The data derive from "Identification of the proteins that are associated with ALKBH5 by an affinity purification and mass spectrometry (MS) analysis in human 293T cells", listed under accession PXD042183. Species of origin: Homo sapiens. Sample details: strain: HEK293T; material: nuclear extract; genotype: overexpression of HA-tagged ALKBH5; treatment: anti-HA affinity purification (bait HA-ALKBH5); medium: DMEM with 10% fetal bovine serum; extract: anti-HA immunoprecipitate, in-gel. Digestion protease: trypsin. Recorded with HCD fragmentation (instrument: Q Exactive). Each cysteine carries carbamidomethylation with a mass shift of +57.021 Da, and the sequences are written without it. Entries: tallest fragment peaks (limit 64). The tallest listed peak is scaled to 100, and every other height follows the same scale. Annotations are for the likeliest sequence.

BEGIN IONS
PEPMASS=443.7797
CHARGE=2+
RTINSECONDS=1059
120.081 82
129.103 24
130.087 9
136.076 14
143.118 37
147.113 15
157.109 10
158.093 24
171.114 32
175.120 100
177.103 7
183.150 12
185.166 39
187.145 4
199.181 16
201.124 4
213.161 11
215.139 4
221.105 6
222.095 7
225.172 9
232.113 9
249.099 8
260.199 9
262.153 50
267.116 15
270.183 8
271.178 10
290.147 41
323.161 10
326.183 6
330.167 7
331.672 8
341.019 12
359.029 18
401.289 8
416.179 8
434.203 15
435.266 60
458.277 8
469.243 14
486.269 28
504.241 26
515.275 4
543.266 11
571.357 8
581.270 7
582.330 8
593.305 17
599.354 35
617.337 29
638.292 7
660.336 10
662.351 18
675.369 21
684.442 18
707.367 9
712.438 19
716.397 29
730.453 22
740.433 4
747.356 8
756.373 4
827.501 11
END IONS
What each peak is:
y1 +R: 175.120
y3 +LL: 401.289
y6 +LSE: 730.453
b4: 486.269
b5 +L: 599.354
b6 +L: 712.438
y1-H2O: 157.109
y1-NH3: 158.093
y2-NH3: 271.178
b4-NH3: 469.243
b5-NH3: 582.330
a4: 458.277
a5: 571.357
a6: 684.442
precursor-NH3²⁺: 435.266
int LSE: 330.167
Rank 1: RLSELLR (60%); another sequence or form (40%)
Neutral mass: 885.545 Da